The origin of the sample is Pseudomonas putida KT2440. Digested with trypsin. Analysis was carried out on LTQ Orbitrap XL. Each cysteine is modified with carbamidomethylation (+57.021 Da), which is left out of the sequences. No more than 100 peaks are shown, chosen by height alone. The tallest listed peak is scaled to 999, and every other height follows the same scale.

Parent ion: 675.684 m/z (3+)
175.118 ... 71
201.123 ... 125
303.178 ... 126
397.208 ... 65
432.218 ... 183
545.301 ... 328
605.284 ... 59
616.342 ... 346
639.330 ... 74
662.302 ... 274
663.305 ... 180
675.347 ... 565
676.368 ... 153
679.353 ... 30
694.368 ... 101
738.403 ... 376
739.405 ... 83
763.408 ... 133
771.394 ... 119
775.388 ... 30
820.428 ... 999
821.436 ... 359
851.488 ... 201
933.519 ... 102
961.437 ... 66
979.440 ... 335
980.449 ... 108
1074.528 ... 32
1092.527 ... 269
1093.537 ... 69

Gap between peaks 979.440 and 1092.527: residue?
Gap: 113.087 | Match: leucine or isoleucine (L/I) | Residue mass: 113.084

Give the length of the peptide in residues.
19 amino acid residues.

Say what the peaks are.
y1 +R (175.118); y3 +AG (303.178); y4 +E (432.218); y5 +L (545.301); y6 +A (616.342); y7 +F (763.408); y8 +G (820.428); y9 +L (933.519); b9 (979.440); b10 +L (1092.527); b9-H2O (961.437); b10-H2O (1074.528); y8 13C (821.436); b9 13C (980.449); b10 13C (1093.537)

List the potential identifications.
EGVVDHDLNLLGFALEAGR, probability 99%

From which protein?
GTPase Der (der, Q88PJ3), residues 286 to 304.

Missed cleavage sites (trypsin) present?
There are none.

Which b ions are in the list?
b9 and b10.

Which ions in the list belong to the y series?
y1, y3, y4, y5, y6, y7, y8 and y9.